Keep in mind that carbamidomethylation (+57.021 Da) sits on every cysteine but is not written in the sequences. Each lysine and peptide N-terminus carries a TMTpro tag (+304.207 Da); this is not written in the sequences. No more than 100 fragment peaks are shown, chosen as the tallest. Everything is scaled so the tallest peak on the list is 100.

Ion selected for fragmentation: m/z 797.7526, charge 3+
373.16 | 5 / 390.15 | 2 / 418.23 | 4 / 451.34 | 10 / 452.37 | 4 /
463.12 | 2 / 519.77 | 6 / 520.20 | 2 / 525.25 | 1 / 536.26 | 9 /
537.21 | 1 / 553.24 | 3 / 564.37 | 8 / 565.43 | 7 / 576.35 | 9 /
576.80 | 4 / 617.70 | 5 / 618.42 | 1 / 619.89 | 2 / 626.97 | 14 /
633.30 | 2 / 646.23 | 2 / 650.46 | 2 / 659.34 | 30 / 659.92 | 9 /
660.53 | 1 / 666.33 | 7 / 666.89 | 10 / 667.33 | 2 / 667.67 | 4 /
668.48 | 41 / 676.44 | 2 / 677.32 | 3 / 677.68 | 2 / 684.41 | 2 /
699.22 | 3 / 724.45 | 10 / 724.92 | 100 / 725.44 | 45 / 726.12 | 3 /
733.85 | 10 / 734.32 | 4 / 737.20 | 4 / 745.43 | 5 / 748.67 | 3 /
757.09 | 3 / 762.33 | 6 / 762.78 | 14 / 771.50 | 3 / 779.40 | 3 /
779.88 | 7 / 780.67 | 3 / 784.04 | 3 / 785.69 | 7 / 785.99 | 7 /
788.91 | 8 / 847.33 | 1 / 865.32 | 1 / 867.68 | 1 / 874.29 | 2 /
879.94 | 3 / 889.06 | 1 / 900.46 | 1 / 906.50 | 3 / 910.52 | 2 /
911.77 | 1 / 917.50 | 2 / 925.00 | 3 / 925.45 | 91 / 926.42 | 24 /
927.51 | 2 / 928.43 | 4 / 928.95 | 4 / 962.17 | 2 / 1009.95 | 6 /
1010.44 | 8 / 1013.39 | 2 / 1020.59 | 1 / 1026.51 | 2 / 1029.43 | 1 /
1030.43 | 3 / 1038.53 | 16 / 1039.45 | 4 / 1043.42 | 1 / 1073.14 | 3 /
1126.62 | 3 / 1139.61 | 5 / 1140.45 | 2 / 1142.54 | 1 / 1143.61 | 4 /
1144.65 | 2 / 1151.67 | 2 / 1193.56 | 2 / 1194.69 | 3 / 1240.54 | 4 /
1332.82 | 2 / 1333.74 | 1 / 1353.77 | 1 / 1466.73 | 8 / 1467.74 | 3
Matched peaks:
373.16	y(3) +PTR
536.26	y(4) +Y
925.45	y(7) +PEY
1139.61	y(9) +TL
1240.54	y(10) +T
879.94	y(14)++
520.20	b(3) +GSA
633.30	b(4) +L
576.35	b(8)++
626.97	b(9)++ +T
1466.73	b(11) +TL
733.85	b(11)++
724.92	b(11)-H2O++
668.48	b(10)-H2O++ or y(11)-H2O++
1038.53	y(8) or b(7)
537.21	y(4) isotope
926.42	y(7) isotope
1140.45	y(9) isotope
1467.74	b(11) isotope
Candidate peptides:
  GSALFEEITTLPEYYPTR 99%
Modifications: only the fixed ones; Monoisotopic mass: 2390.2330 Da; Precursor mass error: +1.2 ppm; Explained intensity: 49%; Bond coverage: 7 of 17; From protein: Histidine N-alpha-methyltransferase (egtD, A0A291QLZ0); Neutral mass: 2390.236 Da

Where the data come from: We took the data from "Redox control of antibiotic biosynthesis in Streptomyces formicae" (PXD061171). Sample from Streptomyces formicae. Experimental condition: material: whole-cell biomass; medium: SFM agar; time: 5 days growth. Digestion enzyme: trypsin. Measured on Orbitrap Eclipse (CID). Fragment tolerance: 0.5 m/z.